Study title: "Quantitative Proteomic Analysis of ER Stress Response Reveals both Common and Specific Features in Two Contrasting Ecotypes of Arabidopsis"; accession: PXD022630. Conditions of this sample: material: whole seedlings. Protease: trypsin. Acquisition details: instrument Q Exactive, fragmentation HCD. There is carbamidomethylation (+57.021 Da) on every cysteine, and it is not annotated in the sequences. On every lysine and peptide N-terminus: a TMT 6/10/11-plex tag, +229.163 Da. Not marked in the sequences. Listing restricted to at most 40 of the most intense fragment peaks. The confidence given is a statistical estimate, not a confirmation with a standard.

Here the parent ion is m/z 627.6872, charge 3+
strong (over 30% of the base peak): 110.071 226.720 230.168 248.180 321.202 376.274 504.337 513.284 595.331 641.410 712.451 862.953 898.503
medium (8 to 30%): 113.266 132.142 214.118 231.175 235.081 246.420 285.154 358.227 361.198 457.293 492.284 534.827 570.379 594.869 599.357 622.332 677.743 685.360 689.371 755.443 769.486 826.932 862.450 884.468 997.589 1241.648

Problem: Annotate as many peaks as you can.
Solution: 376.274: y1 | 504.337: y2 | 321.202: y3++ | 755.443: y4 | 884.468: y5 | 492.284: y6++ | 358.227: b1 | 457.293: b2 | 570.379: b3 | 641.410: b4 | 712.451: b5 | 769.486: b6 | 898.503: b7 | 997.589: b8 | 689.371: b11++ | 110.071: H immonium | 230.168: whole tag | 231.175: whole tag 13C

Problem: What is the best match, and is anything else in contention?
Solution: QVLAAGEVENHQK (99%)

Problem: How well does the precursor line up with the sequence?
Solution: The mass error is -6.6 ppm, as the calculated m/z is 627.6913.